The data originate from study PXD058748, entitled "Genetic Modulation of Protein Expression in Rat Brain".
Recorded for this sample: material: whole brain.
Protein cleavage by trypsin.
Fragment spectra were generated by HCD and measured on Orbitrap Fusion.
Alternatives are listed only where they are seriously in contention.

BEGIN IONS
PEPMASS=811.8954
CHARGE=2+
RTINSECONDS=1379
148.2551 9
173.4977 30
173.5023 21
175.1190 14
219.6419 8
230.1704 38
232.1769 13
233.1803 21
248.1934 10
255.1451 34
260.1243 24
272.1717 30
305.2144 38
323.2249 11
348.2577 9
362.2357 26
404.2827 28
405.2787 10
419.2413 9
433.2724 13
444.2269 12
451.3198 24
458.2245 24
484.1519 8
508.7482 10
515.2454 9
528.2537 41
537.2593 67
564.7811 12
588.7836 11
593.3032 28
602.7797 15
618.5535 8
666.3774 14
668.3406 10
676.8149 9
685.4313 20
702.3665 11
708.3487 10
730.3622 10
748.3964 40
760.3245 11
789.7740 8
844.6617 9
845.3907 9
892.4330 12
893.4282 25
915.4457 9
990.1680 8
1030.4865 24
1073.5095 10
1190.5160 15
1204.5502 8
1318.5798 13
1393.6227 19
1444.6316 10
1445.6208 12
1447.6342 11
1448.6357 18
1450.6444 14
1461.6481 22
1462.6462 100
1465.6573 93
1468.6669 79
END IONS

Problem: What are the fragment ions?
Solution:
175.1190  y1 +R
272.1717  y2 +P
419.2413  y3 +F
708.3487  y6 +TGM
893.4282  y8 +GQ
1030.4865  y9 +H
1190.5160  y10 +C[Carbamidomethyl]
362.2357  b1 +[TMTpro]-G
433.2724  b2 +A
593.3032  b3 +C[Carbamidomethyl]
730.3622  b4 +H
915.4457  b6 +GQ
458.2245  b6 2+
508.7482  b7 2+ +T
1073.5095  b8 +G
537.2593  b8 2+
1204.5502  b9 +M
602.7797  b9 2+
255.1451  y2-NH3
528.2537  b8-H2O 2+
405.2787  a2
702.3665  a4
305.2144  cleaved tag

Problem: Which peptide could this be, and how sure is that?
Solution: [TMTpro]-GAC[Carbamidomethyl]HGQTGMFPR
Confidence: secure
Could also be: n/a